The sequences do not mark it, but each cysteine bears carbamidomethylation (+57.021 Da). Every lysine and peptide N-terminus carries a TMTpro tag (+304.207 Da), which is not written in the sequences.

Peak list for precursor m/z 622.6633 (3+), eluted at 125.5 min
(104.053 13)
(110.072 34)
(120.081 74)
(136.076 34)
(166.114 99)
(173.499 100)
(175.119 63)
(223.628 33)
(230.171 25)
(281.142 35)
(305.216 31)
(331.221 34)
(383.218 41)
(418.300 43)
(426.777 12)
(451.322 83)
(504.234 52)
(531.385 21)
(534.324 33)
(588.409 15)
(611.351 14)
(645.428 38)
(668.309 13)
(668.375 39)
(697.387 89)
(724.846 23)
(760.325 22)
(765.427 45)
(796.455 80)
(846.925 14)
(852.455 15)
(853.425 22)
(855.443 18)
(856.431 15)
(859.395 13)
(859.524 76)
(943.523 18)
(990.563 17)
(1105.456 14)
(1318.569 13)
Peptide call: LIGGVDMVTDDDRR 99%
Modified residues: only the fixed ones
Chemical formula: C71[13C]7H133N21[15N]2O27S
Explained intensity: 45%
From protein: Fatty acid synthase (Fasn, P19096)
Taxon: Mus musculus
Neutral mass: 1864.968 Da
Specificity: one end was not made by the enzyme
Residues whose order the peaks leave open: V5-D6, V8-D10
Matched peaks: 166.114 y2^2+, 859.524 b6, 175.119 y1, 504.234 y8^2+, 418.300 b1, 645.428 b4, 281.142 y4^2+, 331.221 y2, 223.628 y3^2+, 305.216 whole tag, 724.846 y13^2+, 760.325 y6-17, 531.385 b2, 990.563 b7, 588.409 b3, 1105.456 y9-17, 859.395 y7-17, 104.053 immonium M, 1318.569 y12-17, 668.309 y12^2+

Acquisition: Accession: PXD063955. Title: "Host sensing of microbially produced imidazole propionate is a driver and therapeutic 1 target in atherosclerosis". This one is from Mus musculus. The digestion used trypsin. Spectra were acquired by HCD fragmentation; the instrument was Orbitrap Fusion.